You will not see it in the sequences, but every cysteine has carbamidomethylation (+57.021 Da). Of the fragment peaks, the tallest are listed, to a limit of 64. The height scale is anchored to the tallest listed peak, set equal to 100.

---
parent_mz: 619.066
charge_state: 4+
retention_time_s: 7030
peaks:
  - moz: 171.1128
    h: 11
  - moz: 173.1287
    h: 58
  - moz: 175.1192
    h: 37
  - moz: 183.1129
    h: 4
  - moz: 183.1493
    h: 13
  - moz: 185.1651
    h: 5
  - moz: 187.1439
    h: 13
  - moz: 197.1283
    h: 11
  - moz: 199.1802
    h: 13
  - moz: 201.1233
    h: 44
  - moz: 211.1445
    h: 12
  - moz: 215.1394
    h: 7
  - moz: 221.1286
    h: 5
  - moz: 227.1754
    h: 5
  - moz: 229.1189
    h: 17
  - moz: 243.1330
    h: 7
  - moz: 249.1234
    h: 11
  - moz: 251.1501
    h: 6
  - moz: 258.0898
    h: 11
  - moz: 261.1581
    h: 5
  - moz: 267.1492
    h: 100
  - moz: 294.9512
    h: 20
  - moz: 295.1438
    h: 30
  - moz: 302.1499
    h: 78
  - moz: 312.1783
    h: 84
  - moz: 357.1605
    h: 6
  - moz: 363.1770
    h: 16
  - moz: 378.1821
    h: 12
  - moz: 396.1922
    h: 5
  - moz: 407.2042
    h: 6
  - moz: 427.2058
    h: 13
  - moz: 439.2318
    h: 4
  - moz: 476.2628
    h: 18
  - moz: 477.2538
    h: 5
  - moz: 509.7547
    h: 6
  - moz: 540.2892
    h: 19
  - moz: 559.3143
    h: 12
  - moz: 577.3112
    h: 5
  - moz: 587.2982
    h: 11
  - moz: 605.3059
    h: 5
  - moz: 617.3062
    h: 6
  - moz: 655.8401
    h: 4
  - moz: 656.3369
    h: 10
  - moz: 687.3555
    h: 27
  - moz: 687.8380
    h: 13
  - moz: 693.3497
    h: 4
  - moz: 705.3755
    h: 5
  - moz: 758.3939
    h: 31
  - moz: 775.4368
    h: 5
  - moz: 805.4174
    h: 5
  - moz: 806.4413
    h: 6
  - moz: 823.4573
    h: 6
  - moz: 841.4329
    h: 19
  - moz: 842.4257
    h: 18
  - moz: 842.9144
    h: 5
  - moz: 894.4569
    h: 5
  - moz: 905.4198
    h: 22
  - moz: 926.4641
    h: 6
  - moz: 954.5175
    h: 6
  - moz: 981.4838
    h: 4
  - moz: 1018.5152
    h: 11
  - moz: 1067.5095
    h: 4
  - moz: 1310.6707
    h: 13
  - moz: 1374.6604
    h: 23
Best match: FFTVEPQHIPCVLM[+15.9949]AFLDHR (99%)
PTMs: oxidation on M14; Calculated mass: 2472.2082 Da; Matched intensity: 69%; From protein: Exportin-T (XPOT, O43592); Location: 512-531; Organism: Homo sapiens; Measured neutral mass: 2472.235 Da; Order taken from the database: V4-E5, P6-I9, P10-V12, L13-M14
Explained peaks: 173.1287: int TV-CO, 175.1192: y1, 183.1129: int TV-H2O, 183.1493: int IP-CO, 201.1233: int TV, 211.1445: int IP, 221.1286: int FT-CO, 229.1189: int VE, 249.1234: int FT, 251.1501: int HI, 258.0898: int PC, 261.1581: int FL, 267.1492: a2, 295.1438: b2, 312.1783: y2, 357.1605: int PCV, 363.1770: int PQH, 378.1821: b3-H2O, 396.1922: b3, 427.2058: y3, 476.2628: int PQHI, 477.2538: b4-H2O, 509.7547: y8++, 540.2892: y4, 617.3062: y15+++, 655.8401: y11-CH4SO++, 687.3555: y5, 687.8380: y11++, 693.3497: y17+++, 758.3939: y6, 841.4329: y7-CH4SO, 954.5175: y8-CH4SO, 1018.5152: y8, 1310.6707: y11-CH4SO, 1374.6604: y11

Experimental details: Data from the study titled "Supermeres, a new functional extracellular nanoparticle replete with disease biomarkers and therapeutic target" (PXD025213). Species sampled: Homo sapiens. The enzyme used for digestion was trypsin. The spectra come from Q Exactive Plus, and fragmentation was by HCD.